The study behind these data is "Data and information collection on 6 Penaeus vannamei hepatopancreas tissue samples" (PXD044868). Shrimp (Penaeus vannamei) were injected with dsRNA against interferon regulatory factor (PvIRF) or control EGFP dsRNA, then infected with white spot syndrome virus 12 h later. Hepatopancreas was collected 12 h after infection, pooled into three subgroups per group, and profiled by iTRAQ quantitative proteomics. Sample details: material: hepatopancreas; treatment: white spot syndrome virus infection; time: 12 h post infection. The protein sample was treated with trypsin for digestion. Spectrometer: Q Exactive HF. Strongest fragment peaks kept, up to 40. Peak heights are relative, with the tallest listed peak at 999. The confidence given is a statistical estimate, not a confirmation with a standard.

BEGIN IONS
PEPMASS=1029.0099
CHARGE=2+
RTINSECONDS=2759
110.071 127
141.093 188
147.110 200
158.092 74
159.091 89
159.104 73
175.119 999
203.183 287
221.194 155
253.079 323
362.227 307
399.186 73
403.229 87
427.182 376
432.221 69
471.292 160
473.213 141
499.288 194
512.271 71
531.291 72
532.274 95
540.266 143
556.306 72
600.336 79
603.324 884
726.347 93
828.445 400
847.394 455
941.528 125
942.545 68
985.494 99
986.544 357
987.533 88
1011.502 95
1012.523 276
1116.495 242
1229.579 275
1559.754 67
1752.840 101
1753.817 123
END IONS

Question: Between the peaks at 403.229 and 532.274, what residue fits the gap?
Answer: A gap of 129.045 fits glutamate (E), residue mass 129.043.

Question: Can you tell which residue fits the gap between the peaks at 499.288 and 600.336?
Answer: A difference of 101.048 is observed; it matches threonine (T), residue mass 101.048.

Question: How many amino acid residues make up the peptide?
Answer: It contains 15 residues.

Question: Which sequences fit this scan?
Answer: [iTRAQ8plex]-GHTLDLPGDWEELDR
Confidence: 0.99

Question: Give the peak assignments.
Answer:
175.12: y1
847.39: y6
828.45: b5
362.23: b1
1229.58: y10
1116.50: y9
499.29: b2
471.29: a2
110.07: imm H
941.53: b6
532.27: y4
159.09: imm W
403.23: y3
600.34: b3
158.09: y1-17